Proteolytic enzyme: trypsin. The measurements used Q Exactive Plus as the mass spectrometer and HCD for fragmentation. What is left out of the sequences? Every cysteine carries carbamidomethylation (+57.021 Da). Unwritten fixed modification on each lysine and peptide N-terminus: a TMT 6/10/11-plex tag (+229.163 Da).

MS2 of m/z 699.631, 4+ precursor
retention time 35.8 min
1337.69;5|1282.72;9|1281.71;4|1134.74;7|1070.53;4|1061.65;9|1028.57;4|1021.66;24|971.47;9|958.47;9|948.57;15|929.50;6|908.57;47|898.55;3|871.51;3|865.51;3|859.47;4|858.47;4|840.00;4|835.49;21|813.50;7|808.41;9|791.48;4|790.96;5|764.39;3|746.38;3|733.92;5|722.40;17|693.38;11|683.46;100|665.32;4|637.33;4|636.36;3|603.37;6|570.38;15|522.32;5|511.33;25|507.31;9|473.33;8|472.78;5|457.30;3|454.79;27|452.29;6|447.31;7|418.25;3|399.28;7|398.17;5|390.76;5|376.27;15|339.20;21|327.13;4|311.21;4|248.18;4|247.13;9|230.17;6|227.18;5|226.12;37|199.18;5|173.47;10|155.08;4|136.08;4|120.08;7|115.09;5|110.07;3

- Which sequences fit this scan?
  FPTFILLPGGDAPGIVYDGEMK
Estimated probability: 99%
Next best: -

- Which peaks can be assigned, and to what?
  226.12	int(APG)
339.20	int(APGI)
835.49	b5
722.40	b4
376.27	y1
948.57	b6
693.38	y4
971.47	y6
507.31	y2
1061.65	b7
808.41	y5
120.08	immonium F
230.17	cleaved tag
1337.69	y10
398.17	int(PGGDA)
136.08	immonium Y
1070.53	y7
327.13	int(PGGD)
636.36	y3

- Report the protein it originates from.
  protein disulfide-isomerase (CTHT_0055600, G0SC20, Chaetomium thermophilum), residues 211 to 232.

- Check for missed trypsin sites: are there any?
  None.

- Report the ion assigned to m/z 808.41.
  m/z 808.41 = y5; the last 5 residues (DGEMK), charge 1+.